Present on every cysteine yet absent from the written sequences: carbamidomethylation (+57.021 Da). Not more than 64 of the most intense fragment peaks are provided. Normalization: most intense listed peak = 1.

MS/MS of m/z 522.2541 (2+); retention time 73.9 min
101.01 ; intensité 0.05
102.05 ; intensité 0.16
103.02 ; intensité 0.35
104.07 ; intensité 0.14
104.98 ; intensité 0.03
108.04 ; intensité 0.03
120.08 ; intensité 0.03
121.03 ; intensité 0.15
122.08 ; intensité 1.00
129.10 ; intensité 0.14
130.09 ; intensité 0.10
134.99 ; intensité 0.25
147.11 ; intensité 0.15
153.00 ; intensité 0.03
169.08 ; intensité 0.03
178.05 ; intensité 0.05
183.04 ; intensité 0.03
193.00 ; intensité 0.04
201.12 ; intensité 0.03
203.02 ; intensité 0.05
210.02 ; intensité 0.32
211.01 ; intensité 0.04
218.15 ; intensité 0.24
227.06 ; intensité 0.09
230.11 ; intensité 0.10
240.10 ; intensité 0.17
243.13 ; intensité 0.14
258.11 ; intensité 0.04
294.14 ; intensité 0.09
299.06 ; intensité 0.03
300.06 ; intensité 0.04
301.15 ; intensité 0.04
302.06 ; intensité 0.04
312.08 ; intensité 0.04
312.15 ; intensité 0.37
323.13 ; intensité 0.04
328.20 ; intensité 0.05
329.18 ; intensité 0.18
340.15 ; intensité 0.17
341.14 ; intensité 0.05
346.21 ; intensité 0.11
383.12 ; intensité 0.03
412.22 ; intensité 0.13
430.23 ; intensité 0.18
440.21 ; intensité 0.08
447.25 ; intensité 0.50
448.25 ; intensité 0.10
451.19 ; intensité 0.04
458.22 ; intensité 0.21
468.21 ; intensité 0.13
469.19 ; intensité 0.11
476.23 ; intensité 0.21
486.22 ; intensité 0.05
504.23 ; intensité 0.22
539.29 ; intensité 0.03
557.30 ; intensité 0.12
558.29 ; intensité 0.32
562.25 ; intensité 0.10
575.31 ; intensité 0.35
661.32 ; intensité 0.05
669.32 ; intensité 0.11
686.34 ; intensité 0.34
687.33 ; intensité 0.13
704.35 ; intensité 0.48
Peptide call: [Gln->pyro-Glu]-QDIEQTQAK
ID confidence: very strong
Modifications: cyclisation to pyroglutamate on the N-terminus
Theoretical neutral mass: 1042.4931 Da
Mass error: +0.5 ppm
Taxon: Vibrio cholerae
Precursor neutral mass: 1042.494 Da
Order taken from the database: Q1-D2
Assigned peaks:
m/z 102.05: imm(E)
m/z 129.10: y1-18
m/z 130.09: y1-17
m/z 147.11: y1
m/z 201.12: y2-17
m/z 218.15: y2
m/z 227.06: b2
m/z 230.11: int QT
m/z 240.10: int EQ-18
m/z 243.13: int IE
m/z 258.11: int EQ
m/z 301.15: int TQA
m/z 312.15: a3
m/z 328.20: y3-18
m/z 329.18: y3-17
m/z 340.15: b3
m/z 346.21: y3
m/z 430.23: y4-17
m/z 447.25: y4
m/z 458.22: y8-17^2
m/z 469.19: b4
m/z 486.22: int DIEQ
m/z 557.30: y5-18
m/z 558.29: y5-17
m/z 575.31: y5
m/z 686.34: y6-18
m/z 687.33: y6-17
m/z 704.35: y6

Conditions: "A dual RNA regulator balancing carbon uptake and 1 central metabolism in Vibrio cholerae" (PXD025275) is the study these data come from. The sample comes from Vibrio cholerae O1 biovar El Tor str. N16961. Sample conditions: material: cell lysate immunoprecipitate; genotype: wild type with SPA-tagged vcdP over-expression plasmid; treatment: anti-FLAG pull-down; medium: LB; time: mid-log phase. Digestion protease: trypsin. Setup: Q Exactive Plus, HCD.